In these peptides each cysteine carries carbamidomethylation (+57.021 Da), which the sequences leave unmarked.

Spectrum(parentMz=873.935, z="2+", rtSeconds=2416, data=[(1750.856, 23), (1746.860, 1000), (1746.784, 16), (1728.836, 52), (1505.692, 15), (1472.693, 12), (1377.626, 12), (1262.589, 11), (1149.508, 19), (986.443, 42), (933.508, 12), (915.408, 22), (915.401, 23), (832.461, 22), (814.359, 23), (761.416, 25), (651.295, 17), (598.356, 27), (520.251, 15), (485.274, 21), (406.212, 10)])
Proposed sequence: KIQDLYATYMNMQK (0.99)
Formula: C77H123N19O23S2 | Cleavages seen: 11 of 13 | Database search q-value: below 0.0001 | Neutral mass: 1745.855 Da | Residues whose order the peaks leave open: K1-I2, Q13-K14
Ion assignments:
| m/z | ion |
|---|---|
| 1746.860 | prec |
| 986.443 | y8 |
| 598.356 | b5 |
| 761.416 | b6 |
| 814.359 | y6 |
| 832.461 | b7 |
| 915.408 | y7 |
| 485.274 | b4 |
| 1149.508 | y9 |
| 651.295 | y5 |
| 520.251 | y4 |
| 1505.692 | y12 |
| 1377.626 | y11 |
| 1472.693 | b12 |
| 933.508 | b8 |
| 1262.589 | y10 |
| 406.212 | y3 |

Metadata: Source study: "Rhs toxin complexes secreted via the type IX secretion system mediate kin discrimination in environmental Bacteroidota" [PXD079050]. Sample organism: Chryseobacterium nematophagum. The study asks how Rhs toxin complexes (RtnA, RtnB, RtnC) of Chryseobacterium nematophagum are secreted and whether secretion depends on the type IX secretion system. Culture supernatant proteins (secretomes) from wild type and a T9SS mutant were compared by label-free proteomics, three replicates each. Conditions of this sample: material: culture supernatant (secreted proteins); time: overnight culture; extract: TCA precipitation. Digestion of the proteins employed trypsin. For these measurements the instrument was timsTOF HT.